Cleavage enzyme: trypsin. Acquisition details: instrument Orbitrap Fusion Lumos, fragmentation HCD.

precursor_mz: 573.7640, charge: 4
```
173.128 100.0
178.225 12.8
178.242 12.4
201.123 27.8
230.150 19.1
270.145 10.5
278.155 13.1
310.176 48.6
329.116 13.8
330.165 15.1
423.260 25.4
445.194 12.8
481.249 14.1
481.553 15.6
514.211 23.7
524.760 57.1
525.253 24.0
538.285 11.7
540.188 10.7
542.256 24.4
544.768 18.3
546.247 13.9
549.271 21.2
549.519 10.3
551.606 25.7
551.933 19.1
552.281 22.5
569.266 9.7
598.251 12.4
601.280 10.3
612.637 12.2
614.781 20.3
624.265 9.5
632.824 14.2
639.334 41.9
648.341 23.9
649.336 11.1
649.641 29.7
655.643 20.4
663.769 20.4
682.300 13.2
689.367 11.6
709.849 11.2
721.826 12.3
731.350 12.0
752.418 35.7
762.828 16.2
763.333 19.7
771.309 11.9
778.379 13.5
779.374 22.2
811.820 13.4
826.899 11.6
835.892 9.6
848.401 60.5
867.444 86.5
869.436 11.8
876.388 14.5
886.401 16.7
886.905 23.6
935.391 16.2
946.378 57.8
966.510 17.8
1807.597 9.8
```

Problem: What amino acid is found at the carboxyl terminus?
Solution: Lysine (K).

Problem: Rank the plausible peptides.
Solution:
- TKENS[Phospho]PHWEHVDLTDIYK (0.95)
- T[Phospho]KENSPHWEHVDLTDIYK (0.05)
Too few site-determining ions to place the modification firmly.

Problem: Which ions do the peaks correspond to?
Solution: b2 230.15; y2 310.18; int(DLT) 330.17; y3 423.26; int(DLTD) 445.19; b12^3 514.21; y4 538.29; b5-H3PO4 542.26; b9-H3PO4^2 546.25; p-H3PO4^4 549.27; p-H3PO4^4 iso1 549.52; y13^3 551.61; p-H2O^4 569.27; b10-H3PO4^2 614.78; y5 639.33; b10^2 663.77; y11^2 709.85; b12-H3PO4^2 721.83; y6 752.42; y12^2 778.38; y13^2 826.90; y7 867.44; b15-H3PO4^2 886.40; b15-H3PO4^2 iso1 886.91; b15^2 935.39; y8 966.51